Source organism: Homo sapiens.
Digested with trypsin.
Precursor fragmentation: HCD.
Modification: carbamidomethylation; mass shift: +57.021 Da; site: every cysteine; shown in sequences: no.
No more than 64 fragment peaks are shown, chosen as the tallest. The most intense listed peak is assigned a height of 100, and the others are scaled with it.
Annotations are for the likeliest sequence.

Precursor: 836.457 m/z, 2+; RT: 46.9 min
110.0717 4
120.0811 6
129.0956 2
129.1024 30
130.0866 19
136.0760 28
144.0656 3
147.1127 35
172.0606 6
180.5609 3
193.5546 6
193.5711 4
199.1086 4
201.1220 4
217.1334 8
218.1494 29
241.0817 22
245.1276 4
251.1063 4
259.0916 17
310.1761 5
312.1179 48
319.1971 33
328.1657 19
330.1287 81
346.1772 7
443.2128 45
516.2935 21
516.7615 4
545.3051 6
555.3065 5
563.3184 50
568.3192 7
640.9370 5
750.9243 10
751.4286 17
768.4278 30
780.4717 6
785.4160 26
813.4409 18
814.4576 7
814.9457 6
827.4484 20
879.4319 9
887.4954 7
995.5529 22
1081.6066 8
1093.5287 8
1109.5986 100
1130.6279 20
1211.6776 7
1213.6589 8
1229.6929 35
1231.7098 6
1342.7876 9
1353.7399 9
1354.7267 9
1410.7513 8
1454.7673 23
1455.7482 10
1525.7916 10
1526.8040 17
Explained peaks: 147.1127 (y1); 218.1494 (y2); 319.1971 (y3); 563.3184 (y5); 887.4954 (y8); 1130.6279 (y10); 1229.6929 (y11); 1342.7876 (y12); 750.9243 (y14++); 172.0606 (b1); 259.0916 (b2); 330.1287 (b3); 443.2128 (b4); 785.4160 (b7); 995.5529 (b9); 1109.5986 (b10); 555.3065 (b10++); 1454.7673 (b13); 1525.7916 (b14); 129.1024 (y1-H2O); 130.0866 (y1-NH3); 201.1220 (y2-NH3); 545.3051 (y5-H2O); 1211.6776 (y11-H2O); 241.0817 (b2-H2O); 312.1179 (b3-H2O); 144.0656 (a1); 827.4484 (precursor-H2O++); 217.1334 (PF-CO internal); 245.1276 (PF internal); 328.1657 (PFT-H2O internal); 346.1772 (PFT internal); 120.0811 (F immonium); 751.4286 (y14++ isotope); 1526.8040 (b14 isotope)
Matches:
1. [+42.0106]-ESAIVSRPLNPFTAK - 99%
PTMs: acetylation on the N-terminus
Chemical formula: C75H122N20O23
Calculated monoisotopic mass: 1670.8992 Da
Intensity explained: 77%
Backbone bonds with an ion: 11 of 14
Source protein: Nitric oxide synthase-interacting protein (NOSIP, Q9Y314)
Position in protein: 118-132
Taxon: Homo sapiens
Stretches of unproven order: S6-R7, P8-L9, P11-F12